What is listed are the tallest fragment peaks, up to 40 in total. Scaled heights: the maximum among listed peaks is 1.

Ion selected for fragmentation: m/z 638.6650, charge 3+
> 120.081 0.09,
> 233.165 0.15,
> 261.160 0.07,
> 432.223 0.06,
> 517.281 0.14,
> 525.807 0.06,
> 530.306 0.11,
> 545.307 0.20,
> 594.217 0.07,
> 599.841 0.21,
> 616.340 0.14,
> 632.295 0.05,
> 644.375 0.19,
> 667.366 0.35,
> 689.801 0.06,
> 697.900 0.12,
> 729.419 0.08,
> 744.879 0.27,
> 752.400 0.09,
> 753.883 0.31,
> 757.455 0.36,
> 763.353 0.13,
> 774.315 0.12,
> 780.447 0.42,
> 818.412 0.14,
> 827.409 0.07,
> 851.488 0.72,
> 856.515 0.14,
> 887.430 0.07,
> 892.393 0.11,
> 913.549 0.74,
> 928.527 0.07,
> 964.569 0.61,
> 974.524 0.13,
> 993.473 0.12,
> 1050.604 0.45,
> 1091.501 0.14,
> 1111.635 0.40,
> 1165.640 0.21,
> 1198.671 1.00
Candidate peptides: {"FIFPEDN[Deamidated]HGVIVLAEGR": "very likely, 95%"}
Explained intensity: 40%
Backbone bonds with an ion: 10 of 16
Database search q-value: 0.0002
Residues whose order the peaks leave open: F1-I2, P4-D6, A14-R17
Assigned peaks: 120.08 immonium F, 233.17 a_2, 261.16 b_2, 432.22 y_4, 525.81 y_10++, 545.31 y_5, 594.22 internal PEDN[Deamidated]H, 644.38 y_6, 744.88 y_14-H2O++, 753.88 y_14++, 757.46 y_7, 818.41 y_15-H2O++, 827.41 y_15++, 856.52 y_8, 913.55 y_9, 1050.60 y_10, 1165.64 y_11

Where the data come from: The study covers Homo sapiens and Toxoplasma gondii RH. Conditions of this sample: strain: RH AP2XII-1 mAID / AP2XI-2 mAID; material: infected human foreskin fibroblast cells; genotype: AP2XII-1 and AP2XI-2 conditional double knockdown (auxin-inducible degron); treatment: indole-3-acetic acid (AP2 depletion); time: 48 h; medium: DMEM with 10% fetal bovine serum. Protein cleavage by trypsin. The instrument in this experiment was Q Exactive HF.